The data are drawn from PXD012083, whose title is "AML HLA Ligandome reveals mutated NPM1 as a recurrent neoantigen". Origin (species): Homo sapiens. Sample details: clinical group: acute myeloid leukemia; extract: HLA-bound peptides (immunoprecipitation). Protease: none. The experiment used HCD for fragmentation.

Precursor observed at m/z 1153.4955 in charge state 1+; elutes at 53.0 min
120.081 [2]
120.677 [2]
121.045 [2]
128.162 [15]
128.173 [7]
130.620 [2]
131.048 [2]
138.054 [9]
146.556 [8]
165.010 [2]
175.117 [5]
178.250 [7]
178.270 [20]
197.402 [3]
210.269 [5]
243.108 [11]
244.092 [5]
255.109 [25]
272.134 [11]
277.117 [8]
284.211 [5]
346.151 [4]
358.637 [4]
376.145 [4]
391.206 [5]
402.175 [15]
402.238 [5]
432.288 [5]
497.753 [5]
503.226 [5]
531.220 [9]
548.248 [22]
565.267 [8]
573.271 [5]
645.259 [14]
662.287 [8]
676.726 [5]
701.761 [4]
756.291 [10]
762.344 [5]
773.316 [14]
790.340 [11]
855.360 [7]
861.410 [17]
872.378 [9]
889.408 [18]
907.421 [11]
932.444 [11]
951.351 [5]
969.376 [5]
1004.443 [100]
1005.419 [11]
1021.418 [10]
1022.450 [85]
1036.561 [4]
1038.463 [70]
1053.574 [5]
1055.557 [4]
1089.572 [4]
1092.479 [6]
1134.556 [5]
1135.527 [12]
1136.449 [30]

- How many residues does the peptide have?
  9 residues.

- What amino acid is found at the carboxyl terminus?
  Residue: methionine (M).

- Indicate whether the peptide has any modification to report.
  No modifications to list.

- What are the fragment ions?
  y8: 1038.463
b2 +DR: 272.134
b4 +FE: 548.248
b5 +N: 662.287
b6 +Q: 790.340
b7 +V: 889.408
b8 +D: 1004.443
b4-NH3: 531.220
b5-NH3: 645.259
b6-NH3: 773.316
b7-NH3: 872.378
a3: 391.206
parent-NH3: 1136.449
NQ internal: 243.108
EN internal: 244.092
FE internal: 277.117
imm(F): 120.081

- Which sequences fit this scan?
  DRFENQVDM (prob. 0.99)

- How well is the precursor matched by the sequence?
  Taking 1153.4942 as the calculated m/z, the error equals +1.1 ppm.

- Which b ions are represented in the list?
  b2, b4, b5, b6, b7 and b8.

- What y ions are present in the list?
  y8.

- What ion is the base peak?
  m/z 1004.443 corresponds to b8, i.e. the first 8 residues (DRFENQVD), charge 1+.